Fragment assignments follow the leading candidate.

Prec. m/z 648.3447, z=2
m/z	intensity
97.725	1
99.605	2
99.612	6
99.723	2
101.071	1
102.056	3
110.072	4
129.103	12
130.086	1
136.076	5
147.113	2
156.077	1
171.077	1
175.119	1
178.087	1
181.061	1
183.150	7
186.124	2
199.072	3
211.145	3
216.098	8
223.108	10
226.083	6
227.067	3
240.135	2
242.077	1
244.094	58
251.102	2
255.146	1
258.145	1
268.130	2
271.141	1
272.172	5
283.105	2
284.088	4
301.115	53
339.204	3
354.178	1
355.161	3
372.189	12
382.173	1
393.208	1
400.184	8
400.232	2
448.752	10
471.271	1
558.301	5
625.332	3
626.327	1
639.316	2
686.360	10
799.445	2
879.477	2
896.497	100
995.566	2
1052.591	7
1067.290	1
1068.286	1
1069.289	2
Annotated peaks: 101.071 (Imm-Q), 102.056 (Imm-E), 175.119 (y1), 183.150 (int(PI-CO)), 211.145 (int(PI)), 216.098 (a2), 226.083 (b2-H2O), 227.067 (b2-NH3), 244.094 (b2), 255.146 (y2-NH3), 272.172 (y2), 283.105 (b3-H2O), 284.088 (b3-NH3), 301.115 (b3), 339.204 (int(PIQ)), 372.189 (a4), 382.173 (b4-H2O), 400.184 (b4), 400.232 (y3), 448.752 (y8²⁺), 471.271 (y4), 558.301 (y5), 625.332 (int(PIQSAQ)), 686.360 (y6), 799.445 (y7), 879.477 (y8-NH3), 896.497 (y8), 995.566 (y9), 1052.591 (y10)
Sequences that fit:
  NEGVPIQSAQPR, 99%
Molecular formula: C54H90N18O19; Theoretical neutral mass: 1294.6630 Da; Error: +9.2 ppm; Bond coverage: 10 of 11; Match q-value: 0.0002; Order not shown by the fragments: N1-E2

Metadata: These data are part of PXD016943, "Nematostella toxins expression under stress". Biological source: Nematostella vectensis. The proteins had been digested by trypsin. Fragmentation was carried out by HCD, with Q Exactive as the instrument.